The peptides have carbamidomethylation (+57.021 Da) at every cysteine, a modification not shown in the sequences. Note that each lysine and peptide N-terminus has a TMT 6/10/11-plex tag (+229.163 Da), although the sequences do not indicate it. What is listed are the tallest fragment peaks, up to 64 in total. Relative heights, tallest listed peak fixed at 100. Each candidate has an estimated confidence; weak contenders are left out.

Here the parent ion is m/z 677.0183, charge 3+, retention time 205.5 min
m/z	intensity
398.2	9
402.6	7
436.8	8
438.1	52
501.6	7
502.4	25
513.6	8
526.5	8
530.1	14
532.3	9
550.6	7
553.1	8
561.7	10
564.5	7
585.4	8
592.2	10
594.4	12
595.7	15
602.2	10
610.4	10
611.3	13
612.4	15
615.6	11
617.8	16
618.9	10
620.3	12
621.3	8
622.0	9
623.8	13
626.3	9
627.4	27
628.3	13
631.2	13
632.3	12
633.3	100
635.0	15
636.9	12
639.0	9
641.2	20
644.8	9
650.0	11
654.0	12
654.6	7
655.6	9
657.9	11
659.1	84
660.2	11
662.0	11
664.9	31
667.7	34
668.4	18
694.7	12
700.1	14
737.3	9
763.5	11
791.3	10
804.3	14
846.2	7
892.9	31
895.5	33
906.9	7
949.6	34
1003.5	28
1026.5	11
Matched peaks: 1026.5 = y9 | 804.3 = b5 | 1003.5 = b7 | 594.4 = b9^2+ | 892.9 = b14^2+ | 949.6 = b15^2+ | 612.4 = y5-H2O
Match: GVCEEAQPSVLEQQIL (low, 60%)
Precursor neutral mass: 2028.033 Da

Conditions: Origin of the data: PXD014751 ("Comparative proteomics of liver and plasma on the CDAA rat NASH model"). Taxon: Rattus norvegicus. Experimental condition: strain: Han Wistar (RjHan:WI); time: 12 weeks on diet; diet: CDAA and CSAA animals mixed in one TMT plex. The protease here was trypsin. Which instrument and fragmentation? Orbitrap Fusion Lumos and CID. Fragment masses are of low resolution, good to about 0.5 m/z.